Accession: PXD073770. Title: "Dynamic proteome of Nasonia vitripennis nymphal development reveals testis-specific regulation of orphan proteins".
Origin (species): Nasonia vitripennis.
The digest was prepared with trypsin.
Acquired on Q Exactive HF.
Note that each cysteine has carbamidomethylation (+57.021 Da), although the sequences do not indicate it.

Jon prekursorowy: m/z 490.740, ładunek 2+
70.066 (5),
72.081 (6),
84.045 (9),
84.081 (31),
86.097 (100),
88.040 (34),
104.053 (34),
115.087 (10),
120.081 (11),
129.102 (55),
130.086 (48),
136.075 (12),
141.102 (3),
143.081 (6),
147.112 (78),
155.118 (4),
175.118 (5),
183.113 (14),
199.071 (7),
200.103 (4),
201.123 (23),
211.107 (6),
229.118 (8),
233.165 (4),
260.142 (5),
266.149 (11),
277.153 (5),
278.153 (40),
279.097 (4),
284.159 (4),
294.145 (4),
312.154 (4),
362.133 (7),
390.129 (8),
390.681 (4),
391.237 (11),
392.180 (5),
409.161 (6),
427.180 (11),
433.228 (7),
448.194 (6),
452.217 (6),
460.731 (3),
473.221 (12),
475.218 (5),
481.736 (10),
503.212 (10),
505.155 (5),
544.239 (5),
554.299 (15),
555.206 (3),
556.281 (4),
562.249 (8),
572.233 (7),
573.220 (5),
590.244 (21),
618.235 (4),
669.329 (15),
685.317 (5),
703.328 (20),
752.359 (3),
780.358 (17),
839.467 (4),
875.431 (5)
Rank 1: DLM(+15.99)DVLMK 60% or GMHTYIMK 15%
Observed mass: 979.465 Da
Peak identities, assuming the first: 72.081 is immonium V, 84.081 is immonium K-NH3, 86.097 is immonium L/I, 88.040 is a1, 104.053 is immonium M, 129.102 is y1-H2O, 130.086 is y1-NH3, 147.112 is y1, 201.123 is a2, 211.107 is b2-H2O, 229.118 is b2, 260.142 is y2-H2O, 278.153 is y2, 312.154 is b3-CH4SO, 391.237 is y3, 427.180 is b4-CH4SO, 433.228 is y7++, 475.218 is int. LM(+15.99)DV, 481.736 is precursor-H2O++, 562.249 is a5, 572.233 is b5-H2O, 590.244 is b5, 685.317 is b6-H2O, 703.328 is b6, 752.359 is y6